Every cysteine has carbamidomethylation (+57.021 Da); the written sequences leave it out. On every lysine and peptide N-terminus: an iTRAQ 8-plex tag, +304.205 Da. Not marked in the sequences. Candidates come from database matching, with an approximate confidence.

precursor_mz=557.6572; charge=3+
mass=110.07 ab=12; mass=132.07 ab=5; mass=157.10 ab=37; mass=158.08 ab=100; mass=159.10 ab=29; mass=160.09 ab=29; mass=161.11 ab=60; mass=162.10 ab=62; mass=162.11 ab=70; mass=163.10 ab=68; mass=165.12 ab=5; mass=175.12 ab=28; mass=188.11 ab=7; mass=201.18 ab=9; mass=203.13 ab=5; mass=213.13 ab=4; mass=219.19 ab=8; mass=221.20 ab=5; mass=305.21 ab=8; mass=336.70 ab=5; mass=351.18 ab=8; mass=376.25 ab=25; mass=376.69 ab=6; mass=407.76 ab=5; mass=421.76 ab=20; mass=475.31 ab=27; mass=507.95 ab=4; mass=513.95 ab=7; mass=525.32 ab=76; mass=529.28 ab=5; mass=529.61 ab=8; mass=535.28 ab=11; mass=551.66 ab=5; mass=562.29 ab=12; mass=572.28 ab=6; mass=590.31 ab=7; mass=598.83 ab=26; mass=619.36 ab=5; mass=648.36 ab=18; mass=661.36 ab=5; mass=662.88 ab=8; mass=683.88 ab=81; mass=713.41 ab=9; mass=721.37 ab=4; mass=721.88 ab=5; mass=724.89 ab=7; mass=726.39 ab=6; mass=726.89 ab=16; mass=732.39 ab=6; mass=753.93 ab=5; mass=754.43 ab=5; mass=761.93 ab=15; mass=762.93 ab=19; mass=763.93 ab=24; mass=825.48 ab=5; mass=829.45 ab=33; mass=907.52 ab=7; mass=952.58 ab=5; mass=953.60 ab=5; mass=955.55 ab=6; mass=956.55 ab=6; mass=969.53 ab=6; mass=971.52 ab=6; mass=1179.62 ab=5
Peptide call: AVPNRPAVGASTAR
ID confidence: 0.99
Modifications: only the fixed ones
Monoisotopic mass: 1669.9531 Da
Intensity explained: 22%
Bond coverage: 10 of 13
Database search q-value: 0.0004
Order taken from the database: P3-R5, G9-A10
What each peak is: 175.12 = y1+ +R, 562.29 = y6+, 661.36 = y7+ +V, 732.39 = y8+ +A, 829.45 = y9+ +P, 598.83 = y12++ +PNR, 648.36 = y13++ +V, 376.25 = b1+ +A, 475.31 = b2+ +V, 421.76 = b5++ +PNR, 619.36 = b10++, 662.88 = b11++ +S, 713.41 = b12++ +T, 1179.62 = y12-NH3+, 590.31 = y12-NH3++, 825.48 = b5-NH3+, 551.66 = precursor-H2O+++, 305.21 = whole tag

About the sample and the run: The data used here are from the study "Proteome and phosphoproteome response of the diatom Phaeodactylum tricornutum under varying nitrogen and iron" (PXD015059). Sample source (organism): Phaeodactylum tricornutum. Sample conditions: material: cells. The peptides result from digestion with trypsin. Acquisition instrument: LTQ Orbitrap Velos.